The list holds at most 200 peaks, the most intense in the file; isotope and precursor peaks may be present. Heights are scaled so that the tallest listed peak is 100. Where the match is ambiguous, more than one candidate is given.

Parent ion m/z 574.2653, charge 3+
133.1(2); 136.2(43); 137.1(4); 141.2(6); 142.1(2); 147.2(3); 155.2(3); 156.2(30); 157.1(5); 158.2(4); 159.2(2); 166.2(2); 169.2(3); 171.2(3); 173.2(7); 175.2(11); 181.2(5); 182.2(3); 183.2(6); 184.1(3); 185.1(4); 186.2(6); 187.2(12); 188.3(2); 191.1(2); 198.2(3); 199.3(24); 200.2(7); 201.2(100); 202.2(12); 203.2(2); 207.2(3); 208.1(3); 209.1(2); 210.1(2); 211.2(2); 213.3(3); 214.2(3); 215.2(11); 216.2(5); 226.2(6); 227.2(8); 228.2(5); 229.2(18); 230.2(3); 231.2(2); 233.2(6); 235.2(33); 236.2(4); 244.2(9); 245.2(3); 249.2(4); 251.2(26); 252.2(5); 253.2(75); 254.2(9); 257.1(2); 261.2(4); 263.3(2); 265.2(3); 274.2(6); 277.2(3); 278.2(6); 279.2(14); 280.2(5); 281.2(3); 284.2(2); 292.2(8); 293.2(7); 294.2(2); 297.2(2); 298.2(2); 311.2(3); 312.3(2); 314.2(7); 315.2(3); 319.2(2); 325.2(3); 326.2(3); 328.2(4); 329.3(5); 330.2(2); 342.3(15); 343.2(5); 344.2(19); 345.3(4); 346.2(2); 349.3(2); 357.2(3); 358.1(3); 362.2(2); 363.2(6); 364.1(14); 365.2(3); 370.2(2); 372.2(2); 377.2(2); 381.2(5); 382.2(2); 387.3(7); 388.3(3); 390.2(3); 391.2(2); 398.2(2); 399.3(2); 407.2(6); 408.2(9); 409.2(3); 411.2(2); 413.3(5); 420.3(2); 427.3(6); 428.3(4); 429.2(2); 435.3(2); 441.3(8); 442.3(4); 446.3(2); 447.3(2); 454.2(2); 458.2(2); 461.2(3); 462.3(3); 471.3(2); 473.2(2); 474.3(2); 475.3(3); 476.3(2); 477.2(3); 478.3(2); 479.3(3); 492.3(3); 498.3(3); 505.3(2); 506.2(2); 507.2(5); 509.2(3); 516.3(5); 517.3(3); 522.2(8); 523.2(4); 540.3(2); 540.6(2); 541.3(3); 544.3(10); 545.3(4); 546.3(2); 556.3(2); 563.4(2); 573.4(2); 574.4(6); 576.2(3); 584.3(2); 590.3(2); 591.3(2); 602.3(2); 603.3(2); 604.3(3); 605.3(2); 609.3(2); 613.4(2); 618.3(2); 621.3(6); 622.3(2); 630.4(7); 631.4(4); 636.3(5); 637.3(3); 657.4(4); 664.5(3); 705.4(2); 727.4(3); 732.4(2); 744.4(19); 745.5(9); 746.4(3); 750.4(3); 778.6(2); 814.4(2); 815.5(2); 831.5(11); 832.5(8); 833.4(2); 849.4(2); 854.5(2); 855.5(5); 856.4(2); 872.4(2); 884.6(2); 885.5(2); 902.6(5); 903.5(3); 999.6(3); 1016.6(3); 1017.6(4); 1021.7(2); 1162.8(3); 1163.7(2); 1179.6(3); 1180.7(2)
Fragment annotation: 156.2 (y1); 253.2 (y2); 381.2 (y3); 544.3 (y4); 657.4 (y5); 744.4 (y6); 229.2 (b2); 344.2 (b3); 507.2 (b4); 636.3 (b5); 750.4 (b6); 235.2 (y2-H2O); 364.1 (y3-NH3); 831.5 (b7-H2O); 201.2 (a2); 136.2 (Y immonium); 365.2 (y3-NH3 13C); 545.3 (y4 13C); 745.5 (y6 13C); 832.5 (b7-H2O 13C)
Candidate sequences:
1) DIDYENVQSLYQPH	99%
Modifications: none
Backbone bonds with an ion: 11 of 13
From protein: Hexamerin 110 (Hex110, A0A7M6UMR7)
Species: Apis mellifera
Observed mass: 1719.774 Da
Termini: one end was not made by the enzyme
Order not fixed by the main ion series: D1-I2, V7-Q8

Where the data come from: Taxonomy: Apis mellifera. For digestion, trypsin was used. Instrument and fragmentation method: Orbitrap Exploris 240, HCD. Low-resolution MS/MS; allow 0.5 m/z on fragment masses.